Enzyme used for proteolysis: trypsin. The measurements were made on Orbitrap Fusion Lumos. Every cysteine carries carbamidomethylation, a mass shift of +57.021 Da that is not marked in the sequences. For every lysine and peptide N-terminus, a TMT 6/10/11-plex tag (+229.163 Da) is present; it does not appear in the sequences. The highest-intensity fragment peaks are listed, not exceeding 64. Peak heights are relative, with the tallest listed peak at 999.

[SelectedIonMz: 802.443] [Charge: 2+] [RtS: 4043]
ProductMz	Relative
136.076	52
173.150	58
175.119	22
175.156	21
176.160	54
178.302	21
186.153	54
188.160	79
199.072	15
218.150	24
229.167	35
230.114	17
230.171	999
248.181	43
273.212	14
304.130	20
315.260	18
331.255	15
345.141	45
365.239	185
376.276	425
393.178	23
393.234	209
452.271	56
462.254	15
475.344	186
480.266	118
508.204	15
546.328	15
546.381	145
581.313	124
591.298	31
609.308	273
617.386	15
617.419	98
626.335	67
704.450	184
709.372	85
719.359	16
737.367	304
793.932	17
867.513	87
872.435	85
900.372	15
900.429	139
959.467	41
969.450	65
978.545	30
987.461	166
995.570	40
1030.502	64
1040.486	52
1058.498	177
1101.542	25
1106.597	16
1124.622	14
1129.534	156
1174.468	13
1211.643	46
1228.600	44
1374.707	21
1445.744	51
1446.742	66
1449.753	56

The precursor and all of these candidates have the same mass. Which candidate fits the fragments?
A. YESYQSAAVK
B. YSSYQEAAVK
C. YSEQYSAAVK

YSEQYSAAVK (C). In terms of matched b and y ions, the counts are 14 for A, 12 for B and 18 for C.

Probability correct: 99%
Peak labels:
376.276	y1 +K
475.344	y2 +V
546.381	y3 +A
617.419	y4 +A
704.450	y5 +S
867.513	y6 +Y
995.570	y7 +Q
1124.622	y8 +E
1211.643	y9 +S
393.234	b1 +Y
480.266	b2 +S
609.308	b3 +E
737.367	b4 +Q
900.429	b5 +Y
987.461	b6 +S
1058.498	b7 +A
1129.534	b8 +A
1228.600	b9 +V
978.545	y7-NH3
1106.597	y8-H2O
462.254	b2-H2O
591.298	b3-H2O
719.359	b4-H2O
969.450	b6-H2O
1040.486	b7-H2O
365.239	a1
452.271	a2
581.313	a3
709.372	a4
872.435	a5
959.467	a6
1030.502	a7
1101.542	a8
793.932	prec-NH3 2+
230.114	internal SAA
345.141	internal SEQ
393.178	internal YSAA
508.204	internal SEQY
136.076	imm. Y
230.171	cleaved tag